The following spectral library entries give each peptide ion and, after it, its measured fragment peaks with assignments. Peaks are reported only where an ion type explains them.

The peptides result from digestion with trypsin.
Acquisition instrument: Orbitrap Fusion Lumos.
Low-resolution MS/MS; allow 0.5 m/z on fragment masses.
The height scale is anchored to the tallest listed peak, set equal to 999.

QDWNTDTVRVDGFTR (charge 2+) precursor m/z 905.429
159.21 (I=29) (imm(W));
175.13 (I=54) (y1);
244.14 (I=33) (b2);
430.35 (I=42) (b3);
480.29 (I=428) (y4);
525.93 (I=284) (y9++);
583.57 (I=27) (y10++);
595.44 (I=58) (y5);
628.31 (I=28) (b5-NH3);
694.38 (I=54) (y6);
742.27 (I=49) (b6-H2O);
760.31 (I=26) (b6);
775.17 (I=107) (y13-H2O++);
784.13 (I=910) (y13++);
841.68 (I=48) (y14++);
844.50 (I=32) (b7-NH3);
896.80 (I=999) (precursor-H2O++);
1033.62 (I=75) (y9-NH3);
1050.64 (I=57) (y9);
1099.68 (I=27) (b9-NH3);
1116.63 (I=42) (b9);
1148.63 (I=98) (y10-NH3);
1215.52 (I=26) (b10);
1249.72 (I=81) (y11-NH3);
1312.62 (I=135) (b11-H2O);
1330.67 (I=456) (b11);
1363.75 (I=90) (y12-NH3);
1506.79 (I=26) (a13);
1607.88 (I=33) (a14);
1617.79 (I=40) (b14-H2O);
1635.80 (I=75) (b14)
Assignment confidence: high

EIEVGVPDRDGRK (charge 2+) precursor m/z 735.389
360.23 (I=151) (y3);
372.28 (I=46) (b3);
528.41 (I=52) (b5);
549.91 (I=127) (y10++);
613.42 (I=47) (y5-H2O);
627.45 (I=38) (b6);
631.37 (I=43) (y5);
726.73 (I=999) (precursor-H2O++);
826.41 (I=133) (y7-NH3);
843.55 (I=31) (y7);
982.58 (I=63) (y9-NH3);
1081.67 (I=39) (y10-NH3);
1092.60 (I=49) (b10-H2O);
1110.60 (I=441) (b10);
1210.69 (I=29) (y11-NH3)
Assignment confidence: high

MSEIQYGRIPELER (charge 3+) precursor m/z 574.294
191.16 (I=33) (a2);
201.11 (I=20) (b2-H2O);
219.18 (I=29) (b2);
330.21 (I=39) (b3-H2O);
348.26 (I=35) (b3);
417.35 (I=26) (y3);
483.44 (I=27) (b8++);
485.48 (I=70) (y8++);
546.39 (I=28) (y4);
566.97 (I=168) (y9++);
631.10 (I=337) (y10++);
643.41 (I=66) (y5);
687.66 (I=328) (y11++);
735.40 (I=26) (b6-NH3);
752.16 (I=451) (y12++);
756.59 (I=25) (y6);
786.71 (I=92) (y13-H2O++);
795.63 (I=999) (y13++)
Assignment confidence: high

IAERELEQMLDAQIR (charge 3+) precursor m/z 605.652
288.26 (I=61) (y2);
416.38 (I=76) (y3);
421.18 (I=94) (b7++);
485.48 (I=297) (b8++);
487.36 (I=344) (y4);
584.39 (I=51) (y5-H2O);
599.40 (I=253) (b5);
602.35 (I=999) (y5);
712.41 (I=175) (b6);
715.43 (I=859) (y6);
816.14 (I=274) (y13++);
841.49 (I=600) (b7);
846.50 (I=462) (y7);
851.62 (I=490) (y14++);
957.53 (I=98) (y8-NH3);
969.55 (I=755) (b8);
974.55 (I=137) (y8);
1100.57 (I=499) (b9)
Assignment confidence: high

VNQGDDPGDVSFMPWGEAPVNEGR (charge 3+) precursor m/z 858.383
475.28 (I=49) (y4);
514.30 (I=39) (b5);
574.26 (I=36) (y5);
606.52 (I=292) (y11++);
612.28 (I=48) (b6-NH3);
629.32 (I=96) (b6);
671.34 (I=381) (y6);
742.38 (I=235) (y7);
783.37 (I=80) (b8);
871.50 (I=152) (y8);
898.45 (I=109) (b9);
928.50 (I=512) (y9);
980.48 (I=49) (b10-NH3);
997.42 (I=57) (b10);
1066.45 (I=148) (b11-H2O);
1084.43 (I=70) (b11);
1114.58 (I=268) (y10);
1193.71 (I=64) (y11-H2O);
1211.63 (I=999) (y11);
1231.64 (I=97) (b12);
1362.66 (I=66) (b13)
Assignment confidence: high

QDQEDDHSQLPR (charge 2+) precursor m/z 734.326
175.10 (I=26) (y1);
255.24 (I=29) (y2-NH3);
272.22 (I=93) (y2);
355.20 (I=36) (b3-NH3);
385.37 (I=46) (y3);
426.74 (I=39) (y7++);
513.40 (I=48) (y4);
583.34 (I=28) (y5-NH3);
600.37 (I=165) (y5);
616.34 (I=41) (b5);
725.65 (I=999) (precursor-H2O++);
737.42 (I=170) (y6);
852.49 (I=169) (y7);
937.45 (I=36) (b8-H2O);
955.40 (I=31) (b8);
967.50 (I=140) (y8);
1066.43 (I=59) (b9-NH3);
1096.54 (I=116) (y9);
1179.63 (I=80) (b10-NH3);
1196.65 (I=30) (b10);
1206.60 (I=43) (y10-H2O);
1224.60 (I=68) (y10);
1339.64 (I=38) (y11)
Assignment confidence: high